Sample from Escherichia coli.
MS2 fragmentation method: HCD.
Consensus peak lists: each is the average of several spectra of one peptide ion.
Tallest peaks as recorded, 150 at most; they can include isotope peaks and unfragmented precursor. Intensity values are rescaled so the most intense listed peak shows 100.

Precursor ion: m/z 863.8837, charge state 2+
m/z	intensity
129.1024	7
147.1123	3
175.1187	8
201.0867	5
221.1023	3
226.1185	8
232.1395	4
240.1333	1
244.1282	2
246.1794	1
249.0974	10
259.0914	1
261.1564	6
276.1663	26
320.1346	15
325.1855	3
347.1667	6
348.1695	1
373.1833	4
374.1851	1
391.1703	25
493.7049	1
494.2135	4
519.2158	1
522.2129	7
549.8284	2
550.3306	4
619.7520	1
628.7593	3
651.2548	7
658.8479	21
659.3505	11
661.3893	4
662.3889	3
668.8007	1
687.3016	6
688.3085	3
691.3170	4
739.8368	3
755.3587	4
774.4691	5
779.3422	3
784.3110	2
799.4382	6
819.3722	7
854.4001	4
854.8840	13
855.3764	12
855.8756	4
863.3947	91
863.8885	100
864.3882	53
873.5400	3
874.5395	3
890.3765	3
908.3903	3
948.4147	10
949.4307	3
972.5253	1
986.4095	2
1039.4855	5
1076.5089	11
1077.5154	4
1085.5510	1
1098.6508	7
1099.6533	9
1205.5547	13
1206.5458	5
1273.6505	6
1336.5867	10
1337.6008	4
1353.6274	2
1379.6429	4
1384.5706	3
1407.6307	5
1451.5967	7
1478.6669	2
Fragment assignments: 175.12 (y1+); 276.17 (y2+); 691.32 (y5+); 819.37 (y6+); 948.41 (y7+); 1076.51 (y8+); 1205.55 (y9+); 1407.63 (y11+); 1478.67 (y12+); 739.84 (y12++); 249.10 (b2+); 320.13 (b3+); 391.17 (b4+); 522.21 (b5+); 651.25 (b6+); 779.34 (b7+); 908.39 (b8+); 1451.60 (b12+); 373.18 (y3-H2O+); 890.38 (b8-H2O+); 221.10 (a2+); 494.21 (a5+); 854.88 (precursor-H2O++); 863.89 (precursor++); 374.19 (y3-H2O+ M+1); 855.38 (precursor-H2O++ M+1); 855.88 (precursor-H2O++ M+2); 864.39 (precursor++ M+1); 949.43 (y7+ M+1); 1077.52 (y8+ M+1); 1206.55 (y9+ M+1)
Peptide call: Q(pyro)HAAMEKEQWNDTR - 0.99
PTMs: cyclisation to pyroglutamate on Q1
Calculated mass: 1725.7529 Da
Bonds covered: 10 of 13
Residues whose order the peaks leave open: Q1-H2, W10-D12